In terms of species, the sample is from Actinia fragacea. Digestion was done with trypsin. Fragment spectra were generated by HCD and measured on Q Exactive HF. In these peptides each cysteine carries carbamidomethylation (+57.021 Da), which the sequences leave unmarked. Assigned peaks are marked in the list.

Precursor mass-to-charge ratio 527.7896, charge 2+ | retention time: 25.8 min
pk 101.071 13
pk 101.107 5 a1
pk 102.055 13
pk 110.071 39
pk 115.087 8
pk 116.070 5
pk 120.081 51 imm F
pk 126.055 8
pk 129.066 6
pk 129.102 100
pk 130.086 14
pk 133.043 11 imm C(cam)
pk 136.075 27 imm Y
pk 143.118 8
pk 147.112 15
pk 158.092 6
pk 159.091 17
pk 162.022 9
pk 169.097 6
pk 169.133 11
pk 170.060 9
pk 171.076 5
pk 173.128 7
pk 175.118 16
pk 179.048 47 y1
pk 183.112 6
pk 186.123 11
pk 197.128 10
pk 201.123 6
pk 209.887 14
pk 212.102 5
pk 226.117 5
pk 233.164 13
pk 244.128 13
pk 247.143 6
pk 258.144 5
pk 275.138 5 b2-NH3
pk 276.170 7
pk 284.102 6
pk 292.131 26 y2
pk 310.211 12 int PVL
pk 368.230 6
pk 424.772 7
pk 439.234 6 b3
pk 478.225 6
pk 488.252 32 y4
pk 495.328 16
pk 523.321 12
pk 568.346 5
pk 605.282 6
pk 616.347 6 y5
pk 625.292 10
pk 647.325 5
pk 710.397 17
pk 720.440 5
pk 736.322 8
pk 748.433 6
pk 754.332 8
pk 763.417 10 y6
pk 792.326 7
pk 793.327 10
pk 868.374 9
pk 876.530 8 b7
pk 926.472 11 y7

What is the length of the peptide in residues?
It has 8 residues.

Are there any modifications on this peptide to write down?
No, none.

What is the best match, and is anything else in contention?
KYFKPVLC
Posterior probability: 99%

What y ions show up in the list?
y1, y2, y4, y5, y6 and y7.

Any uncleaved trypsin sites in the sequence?
Yes, 1: after K1.